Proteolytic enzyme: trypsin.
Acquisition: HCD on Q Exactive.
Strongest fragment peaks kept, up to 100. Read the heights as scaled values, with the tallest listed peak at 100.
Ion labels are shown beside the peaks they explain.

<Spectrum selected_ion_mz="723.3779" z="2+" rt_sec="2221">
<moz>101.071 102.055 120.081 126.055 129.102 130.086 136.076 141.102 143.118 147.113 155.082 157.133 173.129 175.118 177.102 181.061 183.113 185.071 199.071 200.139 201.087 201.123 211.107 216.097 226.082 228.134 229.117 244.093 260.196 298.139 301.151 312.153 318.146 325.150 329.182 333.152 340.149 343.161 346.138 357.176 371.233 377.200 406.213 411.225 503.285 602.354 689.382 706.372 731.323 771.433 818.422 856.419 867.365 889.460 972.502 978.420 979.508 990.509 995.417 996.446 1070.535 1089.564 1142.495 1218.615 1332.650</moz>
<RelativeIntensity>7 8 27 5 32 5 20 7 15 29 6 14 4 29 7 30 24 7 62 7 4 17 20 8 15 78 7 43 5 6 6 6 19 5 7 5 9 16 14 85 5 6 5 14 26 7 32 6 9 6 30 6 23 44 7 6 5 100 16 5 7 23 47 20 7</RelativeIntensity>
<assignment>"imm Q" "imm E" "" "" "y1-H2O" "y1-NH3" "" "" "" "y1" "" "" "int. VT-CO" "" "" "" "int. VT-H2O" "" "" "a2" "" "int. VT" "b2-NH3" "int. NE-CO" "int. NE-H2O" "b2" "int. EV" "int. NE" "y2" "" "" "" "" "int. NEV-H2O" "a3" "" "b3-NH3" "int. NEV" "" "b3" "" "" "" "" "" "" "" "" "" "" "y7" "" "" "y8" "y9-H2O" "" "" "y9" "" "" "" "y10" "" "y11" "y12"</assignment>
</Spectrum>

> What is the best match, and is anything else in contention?
INEVTADSVQEIK [firm]

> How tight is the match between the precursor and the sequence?
Error in ppm: +0.2 (calculated m/z 723.3777).